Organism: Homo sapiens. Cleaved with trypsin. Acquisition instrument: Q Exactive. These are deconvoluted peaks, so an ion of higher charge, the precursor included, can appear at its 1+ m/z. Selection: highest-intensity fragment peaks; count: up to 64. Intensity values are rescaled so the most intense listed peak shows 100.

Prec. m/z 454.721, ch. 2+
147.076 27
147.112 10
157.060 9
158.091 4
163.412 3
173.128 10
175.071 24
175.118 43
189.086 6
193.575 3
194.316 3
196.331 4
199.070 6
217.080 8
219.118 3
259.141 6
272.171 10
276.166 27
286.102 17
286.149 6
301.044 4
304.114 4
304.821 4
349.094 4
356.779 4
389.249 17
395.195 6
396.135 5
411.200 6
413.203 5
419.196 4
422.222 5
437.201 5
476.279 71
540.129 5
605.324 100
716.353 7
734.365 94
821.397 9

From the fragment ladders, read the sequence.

Precursor (2+) at m/z 454.721: neutral mass 907.427 Da.

y series, read from the C-terminus, starting from water plus a proton (19.018):
y1 175.118: +156.100 = R
y2 276.166: +101.048 = T
y3 389.249: +113.083 = L/I
y4 476.279: +87.030 = S
y5 605.324: +129.045 = E
y6 734.365: +129.041 = E
y7 821.397: +87.032 = S
From: last y ion; to: whole peptide (MH+); difference: 87.04 = S

b ladder as read from the N-terminus, with a proton (1.007) as the base:
b2 175.071: +174.064 = perhaps A + C, or S + S (order unknown)
b3 304.114: +129.043 = E

Result: SSEESITR, 907.425 Da (calculated). The steps do not tell L from I, so the letters chosen there are not shown by the ladders.

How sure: 0.99
Peak identities: 175.12 [y1]; 276.17 [y2]; 389.25 [y3]; 476.28 [y4]; 605.32 [y5]; 734.37 [y6]; 821.40 [y7]; 411.20 [y7²⁺]; 175.07 [b2]; 304.11 [b3]; 158.09 [y1-NH3]; 259.14 [y2-NH3]; 716.35 [y6-H2O]; 157.06 [b2-H2O]; 286.10 [b3-H2O]; 147.08 [a2]; 189.09 [SE-CO internal]; 199.07 [SE-H2O internal]; 217.08 [SE internal]